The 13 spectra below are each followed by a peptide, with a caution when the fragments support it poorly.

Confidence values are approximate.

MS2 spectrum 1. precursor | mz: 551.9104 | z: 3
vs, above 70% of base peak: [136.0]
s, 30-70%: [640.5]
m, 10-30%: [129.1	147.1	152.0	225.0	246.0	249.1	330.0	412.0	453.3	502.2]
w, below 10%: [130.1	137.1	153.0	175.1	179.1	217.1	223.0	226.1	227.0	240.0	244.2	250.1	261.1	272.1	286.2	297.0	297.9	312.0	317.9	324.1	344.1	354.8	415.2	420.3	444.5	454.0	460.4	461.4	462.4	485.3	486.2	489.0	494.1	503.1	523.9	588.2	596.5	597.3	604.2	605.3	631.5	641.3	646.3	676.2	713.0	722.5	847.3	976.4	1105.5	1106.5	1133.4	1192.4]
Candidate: LYSSEESRPYT[Phospho]NK, 70% or LYSSEES[Phospho]RPYTNK, 25%
Peak annotations (first sequence):
| m/z | ion |
|---|---|
| 147.1 | y1 |
| 261.1 | y2 |
| 129.1 | y1-H2O |
| 244.2 | y2-NH3 |
| 344.1 | y3-H3PO4 |
| 588.2 | y4-NH3 |
| 604.2 | y5-H3PO4 |
| 847.3 | y7-H3PO4 |
| 976.4 | y8-H3PO4 |
| 489.0 | y8-H3PO4++ |
| 1105.5 | y9-H3PO4 |
| 640.5 | y11-H3PO4++ |
| 454.0 | y11-H2O+++ |
| 249.1 | a2 |
| 136.0 | Y immonium |
| 1106.5 | y9-H3PO4 isotope |

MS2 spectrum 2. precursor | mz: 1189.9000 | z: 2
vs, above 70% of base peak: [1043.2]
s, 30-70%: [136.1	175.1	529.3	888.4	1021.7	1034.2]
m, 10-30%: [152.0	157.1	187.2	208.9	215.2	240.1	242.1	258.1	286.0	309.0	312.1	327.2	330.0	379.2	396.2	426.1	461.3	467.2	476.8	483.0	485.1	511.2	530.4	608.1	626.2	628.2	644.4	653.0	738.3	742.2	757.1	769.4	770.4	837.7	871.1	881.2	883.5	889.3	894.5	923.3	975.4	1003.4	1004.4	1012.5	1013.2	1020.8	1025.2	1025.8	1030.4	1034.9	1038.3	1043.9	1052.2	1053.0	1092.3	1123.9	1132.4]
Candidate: RTS[Phospho]S[Phospho]DDES[Phospho]EEDEDDLLQR, 60% or RT[Phospho]SS[Phospho]DDES[Phospho]EEDEDDLLQR, 20% or RT[Phospho]S[Phospho]SDDES[Phospho]EEDEDDLLQR, 10% or RT[Phospho]S[Phospho]S[Phospho]DDESEEDEDDLLQR, 5%
Peak annotations (first sequence):
| m/z | ion |
|---|---|
| 175.1 | y1 |
| 529.3 | y4 |
| 644.4 | y5 |
| 888.4 | y7 |
| 1003.4 | y8 |
| 1132.4 | y9 |
| 258.1 | b2 |
| 157.1 | y1-H2O |
| 511.2 | y4-H2O |
| 240.1 | b2-H2O |
| 327.2 | b3-H3PO4 |
| 530.4 | y4 isotope |
| 889.3 | y7 isotope |
| 1004.4 | y8 isotope |

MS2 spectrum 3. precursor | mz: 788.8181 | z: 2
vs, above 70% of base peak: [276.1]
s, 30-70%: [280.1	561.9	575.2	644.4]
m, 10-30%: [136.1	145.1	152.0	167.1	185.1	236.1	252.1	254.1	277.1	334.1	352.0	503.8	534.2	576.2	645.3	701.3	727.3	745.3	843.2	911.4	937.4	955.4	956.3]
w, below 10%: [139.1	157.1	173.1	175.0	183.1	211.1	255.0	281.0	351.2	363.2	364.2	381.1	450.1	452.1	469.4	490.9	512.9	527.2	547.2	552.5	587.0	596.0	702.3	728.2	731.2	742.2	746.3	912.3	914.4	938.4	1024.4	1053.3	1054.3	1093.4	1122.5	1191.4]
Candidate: TAPSS[Phospho]PLTS[Phospho]PSDTR, 85% or TAPS[Phospho]SPLTS[Phospho]PSDTR, 10%
Calculated monoisotopic mass: 1575.6219 Da; Matched intensity: 46%; Bond coverage: 7 of 13
Peak annotations (first sequence):
| m/z | ion |
|---|---|
| 175.0 | y1 |
| 276.1 | y2 |
| 575.2 | y5 |
| 742.2 | y6 |
| 843.2 | y7 |
| 1053.3 | y9 |
| 527.2 | y9++ |
| 173.1 | b2 |
| 157.1 | y1-H2O |
| 644.4 | y6-H3PO4 |
| 745.3 | y7-H3PO4 |
| 955.4 | y9-H3PO4 |
| 1122.5 | y10-H3PO4 |
| 561.9 | y10-H3PO4++ |
| 252.1 | b3-H2O |
| 145.1 | a2 |
| 576.2 | y5 isotope |
| 645.3 | y6-H3PO4 isotope |
| 746.3 | y7-H3PO4 isotope |
| 1054.3 | y9 isotope |

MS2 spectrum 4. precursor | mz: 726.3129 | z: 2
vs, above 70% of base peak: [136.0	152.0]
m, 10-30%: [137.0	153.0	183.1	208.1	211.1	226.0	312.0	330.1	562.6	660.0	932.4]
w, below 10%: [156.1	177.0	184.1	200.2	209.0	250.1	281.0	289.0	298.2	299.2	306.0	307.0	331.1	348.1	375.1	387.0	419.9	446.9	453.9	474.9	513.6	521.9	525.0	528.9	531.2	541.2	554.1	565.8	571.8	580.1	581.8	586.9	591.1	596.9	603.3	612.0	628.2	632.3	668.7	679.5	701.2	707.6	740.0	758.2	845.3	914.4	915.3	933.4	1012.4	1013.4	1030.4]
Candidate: no peptide assigned

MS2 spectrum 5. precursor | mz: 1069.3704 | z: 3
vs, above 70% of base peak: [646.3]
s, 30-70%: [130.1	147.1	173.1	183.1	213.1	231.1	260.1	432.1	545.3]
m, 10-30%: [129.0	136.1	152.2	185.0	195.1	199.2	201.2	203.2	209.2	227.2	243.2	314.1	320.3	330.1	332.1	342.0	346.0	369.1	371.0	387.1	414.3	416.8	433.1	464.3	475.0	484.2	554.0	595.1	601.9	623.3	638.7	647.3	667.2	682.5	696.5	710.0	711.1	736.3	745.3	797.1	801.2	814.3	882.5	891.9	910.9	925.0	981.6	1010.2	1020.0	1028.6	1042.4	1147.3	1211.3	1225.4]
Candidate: none found

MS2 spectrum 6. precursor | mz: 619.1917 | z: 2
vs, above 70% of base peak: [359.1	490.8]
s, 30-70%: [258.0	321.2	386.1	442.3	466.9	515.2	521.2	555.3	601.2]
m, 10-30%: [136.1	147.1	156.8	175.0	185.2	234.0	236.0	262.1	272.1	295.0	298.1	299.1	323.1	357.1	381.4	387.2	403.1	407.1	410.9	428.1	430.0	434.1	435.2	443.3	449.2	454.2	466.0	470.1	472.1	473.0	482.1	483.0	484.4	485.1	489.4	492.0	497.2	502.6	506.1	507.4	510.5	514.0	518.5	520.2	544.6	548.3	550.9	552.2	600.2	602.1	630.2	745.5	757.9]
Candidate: AS[Phospho]S[Phospho]SDDEGGPR, 35% or AS[Phospho]SS[Phospho]DDEGGPR, 35% or ASS[Phospho]S[Phospho]DDEGGPR, 25%
Peak annotations (first sequence):
| m/z | ion |
|---|---|
| 175.0 | y1 |
| 272.1 | y2 |
| 386.1 | y4 |
| 515.2 | y5 |
| 258.0 | y5++ |
| 630.2 | y6 |

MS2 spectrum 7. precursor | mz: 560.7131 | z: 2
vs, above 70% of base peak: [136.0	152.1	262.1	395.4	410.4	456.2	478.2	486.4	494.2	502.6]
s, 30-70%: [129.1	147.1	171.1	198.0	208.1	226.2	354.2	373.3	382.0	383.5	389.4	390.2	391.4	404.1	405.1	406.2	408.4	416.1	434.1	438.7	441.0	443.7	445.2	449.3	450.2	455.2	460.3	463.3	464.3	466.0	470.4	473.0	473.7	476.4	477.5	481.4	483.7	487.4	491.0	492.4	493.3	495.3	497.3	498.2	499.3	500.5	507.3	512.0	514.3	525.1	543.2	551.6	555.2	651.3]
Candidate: QSSS[Phospho]PYEDK, 65% or QS[Phospho]SSPYEDK, 20% or QSS[Phospho]SPYEDK, 10%
Peak annotations (first sequence):
| m/z | ion |
|---|---|
| 147.1 | y1 |
| 262.1 | y2 |
| 391.4 | y3 |
| 651.3 | y5 |
| 512.0 | precursor-H3PO4++ |
| 136.0 | Y immonium |

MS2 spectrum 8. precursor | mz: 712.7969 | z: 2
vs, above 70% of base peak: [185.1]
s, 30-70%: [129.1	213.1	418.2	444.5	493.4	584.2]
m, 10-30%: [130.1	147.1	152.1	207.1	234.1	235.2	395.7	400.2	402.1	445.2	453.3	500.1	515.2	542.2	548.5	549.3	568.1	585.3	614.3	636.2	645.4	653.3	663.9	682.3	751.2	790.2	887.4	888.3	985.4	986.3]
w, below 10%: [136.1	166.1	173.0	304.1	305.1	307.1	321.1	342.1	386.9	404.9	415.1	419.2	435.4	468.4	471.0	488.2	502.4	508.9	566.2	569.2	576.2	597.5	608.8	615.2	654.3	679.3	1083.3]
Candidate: LVEPHS[Phospho]PS[Phospho]PSSK, 99%
Calculated monoisotopic mass: 1423.5786 Da; Matched intensity: 51%; Bond coverage: 9 of 11
Peak annotations:
| m/z | ion |
|---|---|
| 147.1 | y1 |
| 234.1 | y2 |
| 321.1 | y3 |
| 418.2 | y4 |
| 682.3 | y6 |
| 986.3 | y8 |
| 1083.3 | y9 |
| 542.2 | y9++ |
| 213.1 | b2 |
| 342.1 | b3 |
| 576.2 | b5 |
| 129.1 | y1-H2O |
| 304.1 | y3-NH3 |
| 568.1 | y5-NH3 |
| 584.2 | y6-H3PO4 |
| 751.2 | y7-H3PO4 |
| 888.3 | y8-H3PO4 |
| 985.4 | y9-H3PO4 |
| 493.4 | y9-H3PO4++ |
| 645.4 | b6-H3PO4 |
| 185.1 | a2 |
| 663.9 | precursor-H3PO4++ |
| 419.2 | y4 isotope |

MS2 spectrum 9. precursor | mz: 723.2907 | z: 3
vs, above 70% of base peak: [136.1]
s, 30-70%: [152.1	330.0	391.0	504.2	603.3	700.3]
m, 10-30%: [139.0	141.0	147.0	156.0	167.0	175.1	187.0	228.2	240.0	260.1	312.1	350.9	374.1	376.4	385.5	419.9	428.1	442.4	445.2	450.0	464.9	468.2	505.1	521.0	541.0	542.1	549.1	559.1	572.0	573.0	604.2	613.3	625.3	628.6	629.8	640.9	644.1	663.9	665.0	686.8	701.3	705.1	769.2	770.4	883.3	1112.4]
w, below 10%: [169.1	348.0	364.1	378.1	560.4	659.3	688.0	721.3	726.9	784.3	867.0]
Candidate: ASSGDIS[Phospho]PYDNNS[Phospho]PVLSER, 90%
Calculated monoisotopic mass: 2166.8508 Da; Matched intensity: 38%; Bond coverage: 6 of 18
Peak annotations:
| m/z | ion |
|---|---|
| 175.1 | y1 |
| 391.0 | y3 |
| 504.2 | y4 |
| 603.3 | y5 |
| 700.3 | y6 |
| 152.1 | b4++ |
| 374.1 | y3-NH3 |
| 141.0 | b2-H2O |
| 136.1 | Y immonium |
| 505.1 | y4 isotope |
| 604.2 | y5 isotope |
| 701.3 | y6 isotope |

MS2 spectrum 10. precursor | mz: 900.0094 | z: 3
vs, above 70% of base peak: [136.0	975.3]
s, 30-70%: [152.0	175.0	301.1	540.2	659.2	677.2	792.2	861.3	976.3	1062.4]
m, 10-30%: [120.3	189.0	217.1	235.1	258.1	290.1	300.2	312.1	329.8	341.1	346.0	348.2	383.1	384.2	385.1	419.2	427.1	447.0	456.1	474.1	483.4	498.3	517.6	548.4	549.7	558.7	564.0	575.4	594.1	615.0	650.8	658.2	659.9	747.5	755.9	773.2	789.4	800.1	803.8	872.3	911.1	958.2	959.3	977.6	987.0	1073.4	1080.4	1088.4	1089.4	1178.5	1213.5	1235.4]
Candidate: SEESKDDDSSVADFLNS[Phospho]DEEEDR, 99%
Calculated monoisotopic mass: 2697.0087 Da; Matched intensity: 41%; Bond coverage: 10 of 22
Peak annotations:
| m/z | ion |
|---|---|
| 175.0 | y1 |
| 290.1 | y2 |
| 419.2 | y3 |
| 677.2 | y5 |
| 792.2 | y6 |
| 959.3 | y7 |
| 1073.4 | y8 |
| 217.1 | b2 |
| 346.0 | b3 |
| 1080.4 | b10 |
| 1088.4 | y9-H3PO4 |
| 1235.4 | y10-H3PO4 |
| 658.2 | b6-H2O |
| 659.2 | b6-NH3 |
| 773.2 | b7-H2O |
| 1062.4 | b10-H2O |
| 1213.5 | b22-H3PO4++ |
| 189.0 | a2 |
| 861.3 | y7-H3PO4 or b16-H2O++ |
| 975.3 | y8-H3PO4 or b9-H2O |
| 1089.4 | y9-H3PO4 isotope |

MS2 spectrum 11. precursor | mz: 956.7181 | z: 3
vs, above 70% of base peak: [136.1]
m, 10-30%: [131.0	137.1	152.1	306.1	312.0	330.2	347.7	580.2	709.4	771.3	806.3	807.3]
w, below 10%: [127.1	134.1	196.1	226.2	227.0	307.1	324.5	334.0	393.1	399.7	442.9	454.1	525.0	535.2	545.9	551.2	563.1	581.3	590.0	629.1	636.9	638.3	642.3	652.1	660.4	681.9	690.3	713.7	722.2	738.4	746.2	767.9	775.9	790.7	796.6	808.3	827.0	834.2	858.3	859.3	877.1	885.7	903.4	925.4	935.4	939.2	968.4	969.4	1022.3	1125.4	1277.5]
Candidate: not identified

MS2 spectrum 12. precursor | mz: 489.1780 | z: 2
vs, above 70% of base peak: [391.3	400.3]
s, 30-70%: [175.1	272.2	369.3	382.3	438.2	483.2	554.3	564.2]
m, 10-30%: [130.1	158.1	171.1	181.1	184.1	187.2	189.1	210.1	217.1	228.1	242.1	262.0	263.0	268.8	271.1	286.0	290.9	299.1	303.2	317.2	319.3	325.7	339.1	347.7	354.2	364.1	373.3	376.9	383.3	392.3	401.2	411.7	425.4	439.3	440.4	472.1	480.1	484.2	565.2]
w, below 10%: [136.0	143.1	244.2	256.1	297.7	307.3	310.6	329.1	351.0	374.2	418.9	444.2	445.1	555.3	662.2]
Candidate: S[Phospho]GTAT[Phospho]PQR, 80% or SGT[Phospho]AT[Phospho]PQR, 20%
Peak annotations (first sequence):
| m/z | ion |
|---|---|
| 175.1 | y1 |
| 303.2 | y2 |
| 400.3 | y3 |
| 382.3 | y3-H2O |
| 483.2 | y4-H3PO4 |
| 554.3 | y5-H3PO4 |
| 228.1 | b3-H3PO4 |
| 299.1 | b4-H3PO4 |
| 440.4 | precursor-H3PO4++ |
| 401.2 | y3 isotope |
| 484.2 | y4-H3PO4 isotope |
| 555.3 | y5-H3PO4 isotope |

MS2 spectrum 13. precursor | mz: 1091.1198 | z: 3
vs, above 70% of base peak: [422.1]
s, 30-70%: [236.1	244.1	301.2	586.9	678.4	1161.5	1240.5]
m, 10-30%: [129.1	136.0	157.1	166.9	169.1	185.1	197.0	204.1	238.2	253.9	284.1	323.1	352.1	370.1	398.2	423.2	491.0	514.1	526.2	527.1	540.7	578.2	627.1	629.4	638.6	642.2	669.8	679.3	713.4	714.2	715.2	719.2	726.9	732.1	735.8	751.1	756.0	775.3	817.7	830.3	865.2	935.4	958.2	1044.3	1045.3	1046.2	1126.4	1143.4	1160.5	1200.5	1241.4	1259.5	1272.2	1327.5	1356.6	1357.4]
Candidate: no peptide assigned

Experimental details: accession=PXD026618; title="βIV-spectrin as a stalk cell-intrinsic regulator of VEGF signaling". Organism of origin: Mus musculus. Instrument of acquisition: Orbitrap Fusion Lumos. Expect fragment mass errors of up to 0.5 m/z.